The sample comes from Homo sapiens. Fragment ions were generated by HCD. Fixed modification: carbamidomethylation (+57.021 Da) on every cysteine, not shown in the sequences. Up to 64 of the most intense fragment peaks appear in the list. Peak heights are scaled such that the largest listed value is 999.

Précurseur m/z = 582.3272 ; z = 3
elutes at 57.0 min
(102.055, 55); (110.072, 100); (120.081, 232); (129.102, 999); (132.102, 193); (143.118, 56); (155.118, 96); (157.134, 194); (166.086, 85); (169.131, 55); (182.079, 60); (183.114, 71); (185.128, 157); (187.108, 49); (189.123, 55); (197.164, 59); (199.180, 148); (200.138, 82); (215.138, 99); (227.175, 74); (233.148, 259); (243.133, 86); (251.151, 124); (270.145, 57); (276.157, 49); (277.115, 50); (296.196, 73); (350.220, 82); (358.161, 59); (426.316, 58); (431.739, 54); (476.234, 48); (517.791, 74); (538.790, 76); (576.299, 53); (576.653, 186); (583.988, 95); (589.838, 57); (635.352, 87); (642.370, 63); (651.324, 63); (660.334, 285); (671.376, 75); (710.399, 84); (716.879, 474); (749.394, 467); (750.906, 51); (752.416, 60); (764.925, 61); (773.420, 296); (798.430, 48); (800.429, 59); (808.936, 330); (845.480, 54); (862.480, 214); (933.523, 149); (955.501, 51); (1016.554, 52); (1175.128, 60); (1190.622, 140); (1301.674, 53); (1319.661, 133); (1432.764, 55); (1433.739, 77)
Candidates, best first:
#1 KAILEDMVRLGKDSGL 99%
Modified residues: none | Calculated monoisotopic mass: 1743.9553 Da | Precursor error: +2.6 ppm | Matched intensity: 36% | Bond coverage: 10 of 15 | Protein match: Long-chain-fatty-acid--CoA ligase 1 (ACSL1, P33121) | Species: Homo sapiens | Measured neutral mass: 1743.960 Da
Peaks accounted for: 102.055: imm E, 132.102: y1, 183.114: b2-NH3, 189.123: y2, 200.138: b2, 276.157: y3, 296.196: b3-NH3, 358.161: internal LED, 576.299: y6, 576.653: prec-NH3³⁺, 651.324: y12-H2O²⁺, 660.334: y12²⁺, 671.376: y7-H2O, 716.879: y13²⁺, 773.420: y14²⁺, 798.430: b15-H2O²⁺, 800.429: y15-NH3²⁺, 808.936: y15²⁺, 845.480: y8, 1190.622: y11, 1319.661: y12, 1432.764: y13